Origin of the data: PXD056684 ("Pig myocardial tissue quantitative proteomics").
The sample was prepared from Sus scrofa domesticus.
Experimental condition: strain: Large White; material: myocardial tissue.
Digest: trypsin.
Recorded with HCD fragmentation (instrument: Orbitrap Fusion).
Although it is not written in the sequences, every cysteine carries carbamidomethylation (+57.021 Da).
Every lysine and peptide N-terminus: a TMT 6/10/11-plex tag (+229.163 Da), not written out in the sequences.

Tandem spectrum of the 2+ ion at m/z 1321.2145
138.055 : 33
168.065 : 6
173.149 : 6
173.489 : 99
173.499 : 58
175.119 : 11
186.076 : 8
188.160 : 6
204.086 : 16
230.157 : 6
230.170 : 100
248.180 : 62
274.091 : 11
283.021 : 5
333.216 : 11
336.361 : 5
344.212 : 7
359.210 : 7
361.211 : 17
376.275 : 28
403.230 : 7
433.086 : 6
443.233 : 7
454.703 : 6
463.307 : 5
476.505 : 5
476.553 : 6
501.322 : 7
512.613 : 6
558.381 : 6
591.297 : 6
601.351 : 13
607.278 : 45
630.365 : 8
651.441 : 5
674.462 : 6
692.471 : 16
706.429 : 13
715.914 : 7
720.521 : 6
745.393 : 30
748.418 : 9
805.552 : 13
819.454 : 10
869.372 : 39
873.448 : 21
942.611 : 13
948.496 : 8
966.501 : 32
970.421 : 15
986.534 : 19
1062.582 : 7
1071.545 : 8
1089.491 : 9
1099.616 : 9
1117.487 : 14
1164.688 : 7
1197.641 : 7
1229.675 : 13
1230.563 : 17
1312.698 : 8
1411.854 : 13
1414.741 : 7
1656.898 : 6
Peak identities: {"230.170": "intact tag", "376.275": "y1", "501.322": "b3", "601.351": "y4", "630.365": "b4", "745.393": "b5", "748.418": "y5", "819.454": "y6", "873.448": "b6", "948.496": "y7", "986.534": "b7", "1099.616": "b8", "1229.675": "y10", "1312.698": "prec-NH3 2+", "1414.741": "y12"}
Best candidate: GTLEDQIIQANPALEAFGN(-nh3)AK (prob. 70%); or something unlisted (prob. 30%)
Measured neutral mass: 2640.414 Da